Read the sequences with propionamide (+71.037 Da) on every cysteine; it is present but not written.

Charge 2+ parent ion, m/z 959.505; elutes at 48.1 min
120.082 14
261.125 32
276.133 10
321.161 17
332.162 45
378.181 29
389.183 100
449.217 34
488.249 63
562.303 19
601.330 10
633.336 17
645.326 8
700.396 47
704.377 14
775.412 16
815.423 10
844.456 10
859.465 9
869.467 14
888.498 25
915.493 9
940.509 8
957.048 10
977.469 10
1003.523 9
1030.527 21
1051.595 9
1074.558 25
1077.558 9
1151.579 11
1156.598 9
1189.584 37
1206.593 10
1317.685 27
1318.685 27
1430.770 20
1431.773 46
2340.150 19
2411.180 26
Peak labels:
120.082,immonium F
261.125,b_2
276.133,int FAG
321.161,y_2
332.162,b_3
378.181,y_3
389.183,b_4
449.217,y_4
488.249,b_5
562.303,y_5
601.330,b_6
633.336,y_6
704.377,y_7
775.412,y_8
844.456,b_8
888.498,y_9
915.493,b_9
1003.523,y_10
1030.527,b_10
1074.558,y_11
1189.584,y_12
1317.685,y_13
1318.685,y_13 iso1
1430.770,y_14
Match: [+42.0106]-AFAGVLKDADIAAALAGCK, secure
Chemical formula: C85H140N22O26S
Matched intensity: 71%
Protein match: Parvalbumin (LOC127356073, A0A8C4DZQ1)
Residues: 2-20
Taxon: Dicentrarchus labrax
Observed mass: 1916.995 Da
Order taken from the database: A1-F2, C18-K19

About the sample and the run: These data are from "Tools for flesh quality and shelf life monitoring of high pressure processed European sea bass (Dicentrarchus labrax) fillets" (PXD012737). The analysed material came from Dicentrarchus labrax. Conditions of this sample: run type: pooled QC. The digesting enzyme was trypsin. Analysis was carried out on TripleTOF 5600.